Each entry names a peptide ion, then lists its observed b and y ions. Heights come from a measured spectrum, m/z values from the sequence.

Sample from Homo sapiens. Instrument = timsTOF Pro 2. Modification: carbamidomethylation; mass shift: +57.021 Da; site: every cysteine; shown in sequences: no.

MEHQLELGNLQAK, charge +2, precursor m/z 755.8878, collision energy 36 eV
346.208 834 y3+
398.149 680 b3+
459.293 472 y4+
526.208 768 b4+
573.336 461 y5+
630.357 801 y6+
639.292 999 b5+
743.441 582 y7+
768.334 736 b6+
872.484 472 y8+
881.419 505 b7+
938.440 692 b8+
985.568 911 y9+
1052.483 417 b9+
1113.626 483 y10+
1165.567 406 b10+
1250.685 110 y11+

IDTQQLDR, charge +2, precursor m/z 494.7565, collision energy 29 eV
229.118 255 b2+
330.166 490 b3+
403.230 80 y3+
458.225 235 b4+
531.289 677 y4+
659.347 999 y5+
814.394 537 b7+
875.422 637 y7+

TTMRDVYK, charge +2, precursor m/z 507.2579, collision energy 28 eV
310.176 352 y2+
409.245 285 y3+
490.244 255 b4+
524.271 311 y4+
605.271 724 b5+
680.373 301 y5+
704.340 703 b6+
811.413 749 y6+
867.403 999 b7+
912.461 219 y7+

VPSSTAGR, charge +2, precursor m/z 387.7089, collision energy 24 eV
284.160 293 b3+
404.225 293 y4+
491.257 198 y5+
578.289 999 y6+
600.299 186 b7+
675.342 801 y7+

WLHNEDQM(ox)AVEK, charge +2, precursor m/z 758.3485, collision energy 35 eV
437.230 999 b3+
446.261 383 y4+
551.273 790 b4+
680.315 651 b5+
721.355 790 y6+
795.342 302 b6+
836.382 116 y7+
965.424 709 y8+
1070.436 558 b8+
1079.467 593 y9+
1216.526 151 y10+
1369.584 511 b11+

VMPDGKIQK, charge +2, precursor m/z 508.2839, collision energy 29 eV
275.171 68 y2+
328.169 35 b3+
388.255 80 y3+
500.217 101 b5+
573.372 249 y5+
628.312 62 b6+
688.399 139 y6+
785.452 999 y7+
916.492 75 y8+